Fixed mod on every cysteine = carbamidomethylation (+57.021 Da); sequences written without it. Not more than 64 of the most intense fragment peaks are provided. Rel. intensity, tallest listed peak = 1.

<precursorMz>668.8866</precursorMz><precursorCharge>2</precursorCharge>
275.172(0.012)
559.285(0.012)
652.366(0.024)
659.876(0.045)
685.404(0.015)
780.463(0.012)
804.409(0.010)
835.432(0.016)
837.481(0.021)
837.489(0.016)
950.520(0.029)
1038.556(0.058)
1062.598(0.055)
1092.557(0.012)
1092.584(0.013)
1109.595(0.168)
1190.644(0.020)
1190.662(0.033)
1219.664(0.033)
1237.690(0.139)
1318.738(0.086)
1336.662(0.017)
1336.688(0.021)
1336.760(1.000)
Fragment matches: 1336.76 = prec, 1109.60 = y10, 1237.69 = y11, 1038.56 = y9, 1062.60 = b10, 659.88 = prec-H2O++, 1219.66 = y11-H2O, 652.37 = y5, 837.48 = y7, 1190.64 = b11, 685.40 = b7, 275.17 = y2, 780.46 = y6, 1092.56 = y10-NH3
Peptide: VKASNGKTYIQK (firm)
Formula: C59H101N17O18 | Theoretical neutral mass: 1335.7510 Da | Error: +5.7 ppm | Backbone bonds with an ion: 8 of 11 | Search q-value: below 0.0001 | Protein match: T9SS C-terminal target domain-containing protein (D1632_14900, A0A3M7L9F9) | Taxon: Chryseobacterium nematophagum | Precursor neutral mass: 1335.759 Da | Stretches of unproven order: S4-N5, T8-I10

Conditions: Sample origin: Chryseobacterium nematophagum. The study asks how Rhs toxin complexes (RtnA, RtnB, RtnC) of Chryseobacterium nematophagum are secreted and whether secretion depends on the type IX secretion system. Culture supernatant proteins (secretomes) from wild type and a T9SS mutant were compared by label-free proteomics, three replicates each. The sample: material: culture supernatant (secreted proteins); genotype: wild type; time: overnight culture; extract: TCA precipitation. Proteins were cut into peptides with trypsin. Acquisition instrument: timsTOF HT.